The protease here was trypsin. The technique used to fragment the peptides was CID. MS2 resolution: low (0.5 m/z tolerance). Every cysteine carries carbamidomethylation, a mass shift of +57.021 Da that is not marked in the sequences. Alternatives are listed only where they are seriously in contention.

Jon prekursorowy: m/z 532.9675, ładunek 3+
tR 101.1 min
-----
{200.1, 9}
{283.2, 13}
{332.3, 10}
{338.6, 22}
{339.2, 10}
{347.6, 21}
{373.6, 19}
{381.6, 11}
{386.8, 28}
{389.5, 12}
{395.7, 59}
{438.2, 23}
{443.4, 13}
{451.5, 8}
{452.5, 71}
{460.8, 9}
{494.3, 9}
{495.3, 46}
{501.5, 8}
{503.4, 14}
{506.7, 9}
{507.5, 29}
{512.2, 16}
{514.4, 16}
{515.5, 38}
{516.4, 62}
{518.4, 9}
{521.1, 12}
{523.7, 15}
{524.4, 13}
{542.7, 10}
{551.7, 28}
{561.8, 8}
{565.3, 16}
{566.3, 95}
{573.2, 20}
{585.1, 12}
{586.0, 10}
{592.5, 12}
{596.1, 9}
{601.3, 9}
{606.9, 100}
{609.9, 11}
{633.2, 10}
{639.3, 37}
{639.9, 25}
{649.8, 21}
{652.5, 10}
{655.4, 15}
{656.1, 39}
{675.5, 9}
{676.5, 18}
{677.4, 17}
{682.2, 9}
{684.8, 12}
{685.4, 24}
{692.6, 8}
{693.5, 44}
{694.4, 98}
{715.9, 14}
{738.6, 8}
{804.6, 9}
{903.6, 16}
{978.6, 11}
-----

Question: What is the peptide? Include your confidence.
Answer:
1. NIK[Label:13C(6)15N(2)]LDTPLQAYFR[Label:13C(6)15N(4)] - confident, 99%

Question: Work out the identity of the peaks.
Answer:
200.1	a2
332.3	y2
395.7	b7++
452.5	b8++
495.3	y3
503.4	y8++
507.5	b9-H2O++
516.4	b9++
566.3	y4
592.5	b5
685.4	y11++
693.5	b6
694.4	y5
903.6	b8

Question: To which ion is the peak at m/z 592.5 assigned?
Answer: The ion b5 accounts for m/z 592.5: the first 5 residues (NIKLD), charge 1+.

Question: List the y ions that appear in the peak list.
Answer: y2, y3, y4, y5, y8 and y11.